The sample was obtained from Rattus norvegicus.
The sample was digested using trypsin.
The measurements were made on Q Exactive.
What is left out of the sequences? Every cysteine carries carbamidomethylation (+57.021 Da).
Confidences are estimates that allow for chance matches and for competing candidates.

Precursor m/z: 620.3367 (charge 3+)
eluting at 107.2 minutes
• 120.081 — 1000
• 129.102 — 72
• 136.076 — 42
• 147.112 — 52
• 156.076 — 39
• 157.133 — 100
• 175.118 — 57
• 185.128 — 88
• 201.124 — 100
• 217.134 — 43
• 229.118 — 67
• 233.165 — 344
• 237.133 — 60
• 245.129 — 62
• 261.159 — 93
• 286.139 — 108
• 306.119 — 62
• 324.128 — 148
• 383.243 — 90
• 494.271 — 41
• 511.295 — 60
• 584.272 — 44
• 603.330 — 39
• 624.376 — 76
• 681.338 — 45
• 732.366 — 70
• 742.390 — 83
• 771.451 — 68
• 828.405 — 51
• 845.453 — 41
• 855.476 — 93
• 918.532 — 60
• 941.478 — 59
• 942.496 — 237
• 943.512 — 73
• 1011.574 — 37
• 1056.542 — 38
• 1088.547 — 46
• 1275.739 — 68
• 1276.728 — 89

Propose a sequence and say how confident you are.
FLADHPFLFFIQHVK (0.99)

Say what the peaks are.
120.081 -> Imm-F | 233.165 -> a2 | 324.128 -> internal ADH | 157.133 -> internal LA-CO | 261.159 -> b2 | 383.243 -> y3 | 185.128 -> internal LA | 624.376 -> y5 | 129.102 -> y1-H2O | 1275.739 -> y10 | 771.451 -> y6 | 245.129 -> internal PF | 237.133 -> internal HV | 918.532 -> y7 | 511.295 -> y4 | 941.478 -> b8 | 147.112 -> y1 | 828.405 -> b7 | 1088.547 -> b9 | 681.338 -> b6 | 584.272 -> b5 | 217.134 -> internal PF-CO | 494.271 -> y4-NH3